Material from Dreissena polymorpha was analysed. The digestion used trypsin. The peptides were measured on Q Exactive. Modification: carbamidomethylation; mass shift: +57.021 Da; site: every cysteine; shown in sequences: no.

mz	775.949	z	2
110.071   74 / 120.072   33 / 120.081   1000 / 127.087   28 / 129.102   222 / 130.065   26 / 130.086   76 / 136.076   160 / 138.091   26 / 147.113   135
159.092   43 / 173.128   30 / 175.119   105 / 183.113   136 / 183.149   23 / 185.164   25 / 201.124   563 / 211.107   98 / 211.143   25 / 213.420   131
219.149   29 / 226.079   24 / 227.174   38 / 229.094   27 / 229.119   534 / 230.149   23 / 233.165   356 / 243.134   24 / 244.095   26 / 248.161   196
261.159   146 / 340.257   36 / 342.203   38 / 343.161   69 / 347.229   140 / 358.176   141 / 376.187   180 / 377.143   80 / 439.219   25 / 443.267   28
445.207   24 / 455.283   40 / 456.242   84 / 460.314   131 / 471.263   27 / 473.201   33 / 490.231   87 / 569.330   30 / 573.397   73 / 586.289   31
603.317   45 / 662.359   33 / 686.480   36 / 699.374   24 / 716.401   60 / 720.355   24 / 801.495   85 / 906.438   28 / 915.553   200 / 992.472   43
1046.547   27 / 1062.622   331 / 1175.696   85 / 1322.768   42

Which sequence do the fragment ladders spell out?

A neutral mass of 1549.883 Da follows from the precursor at m/z 775.949 with charge 2+.

y-ion series, C-terminus onward, starting at 19.018 (water plus a proton):
y1 147.113: +128.095 = K
y2 248.161: +101.048 = T
y3 347.229: +99.068 = V
y4 460.314: +113.085 = L/I
y5 573.397: +113.083 = L/I
y6 686.480: +113.083 = L/I
y8 915.553: +229.073 = a gap consistent with D + N
y9 1062.622: +147.069 = F
y10 1175.696: +113.074 = L/I
y11 1322.768: +147.072 = F
From the final y ion to the full peptide (MH+): 228.12 = a gap consistent with D + L/I, or E + V

b ions in order from the N-terminus, measured from a proton (1.007):
b2 229.119: +228.112 = a gap consistent with D + L/I, or E + V, or M + P
b3 376.187: +147.068 = F

Combined: {228.112}FLF{229.073}LLLVTK. These steps give only the mass of each gap. Read L as L or I.

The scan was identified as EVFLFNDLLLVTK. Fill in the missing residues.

EV accounts for the 228.112 gap (calc. 228.111).
ND accounts for the 229.073 gap (calc. 229.070).
Calculated mass 1549.876 Da; observed 1549.883 Da.

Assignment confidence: confident, 99%
Peak annotations:
ion	m/z
imm(F)	120.081
y1-H2O	129.102
y1-NH3	130.086
y1	147.113
a2	201.124
b2-H2O	211.107
int(LL)	227.174
b2	229.119
y2-H2O	230.149
int(FL-CO)	233.165
y2	248.161
int(FL)	261.159
int(LLL)	340.257
int(DLL)	342.203
int(NDL)	343.161
y3	347.229
b3-H2O	358.176
b3	376.187
int(FND)	377.143
y4	460.314
b4-H2O	471.263
int(LFND)	490.231
y5	573.397
y6	686.480
y8	915.553
y9	1062.622
y10	1175.696
y11	1322.768